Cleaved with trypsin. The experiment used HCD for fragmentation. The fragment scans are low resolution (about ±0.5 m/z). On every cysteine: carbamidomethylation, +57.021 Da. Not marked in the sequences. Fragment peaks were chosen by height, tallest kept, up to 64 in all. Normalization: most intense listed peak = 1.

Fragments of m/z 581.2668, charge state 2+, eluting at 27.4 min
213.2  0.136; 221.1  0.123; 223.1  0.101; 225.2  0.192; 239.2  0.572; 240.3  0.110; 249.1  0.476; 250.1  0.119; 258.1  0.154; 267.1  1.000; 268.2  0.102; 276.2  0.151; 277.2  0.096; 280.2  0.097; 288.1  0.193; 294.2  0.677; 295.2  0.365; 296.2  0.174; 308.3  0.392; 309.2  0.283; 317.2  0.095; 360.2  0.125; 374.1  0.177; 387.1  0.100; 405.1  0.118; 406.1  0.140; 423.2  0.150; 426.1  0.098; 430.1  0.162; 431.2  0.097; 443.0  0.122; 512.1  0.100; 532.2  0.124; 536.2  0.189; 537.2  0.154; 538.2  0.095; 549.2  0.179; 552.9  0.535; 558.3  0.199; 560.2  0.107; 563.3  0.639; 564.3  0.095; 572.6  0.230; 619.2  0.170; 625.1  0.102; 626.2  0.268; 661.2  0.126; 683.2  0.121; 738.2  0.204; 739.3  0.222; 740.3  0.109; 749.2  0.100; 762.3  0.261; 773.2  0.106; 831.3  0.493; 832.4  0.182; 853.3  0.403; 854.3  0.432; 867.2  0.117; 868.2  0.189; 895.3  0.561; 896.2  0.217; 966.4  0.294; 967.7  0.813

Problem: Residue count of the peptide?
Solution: It has 9 residues.

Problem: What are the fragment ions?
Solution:
- 276.2: y2 +EK
- 536.2: y4 +M(ox)L
- 683.2: y5 +F
- 895.3: y7 +PD
- 267.1: b2 +HE
- 626.2: b5 +PDF
- 773.2: b6 +M(ox)
- 249.1: b2-H2O
- 239.2: a2
- 896.2: y7 isotope

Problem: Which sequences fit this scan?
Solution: HEPDFM(ox)LEK
Conf.: almost certain

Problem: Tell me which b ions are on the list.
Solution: b2, b5 and b6.

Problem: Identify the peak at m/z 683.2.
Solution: You are looking at y5 at m/z 683.2, which corresponds to the last 5 residues (FMLEK), charge 1+.

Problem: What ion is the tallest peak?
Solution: The ion observed at m/z 267.1 is b2. It represents the first 2 residues (HE), charge 1+.

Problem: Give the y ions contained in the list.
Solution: y2, y4, y5 and y7.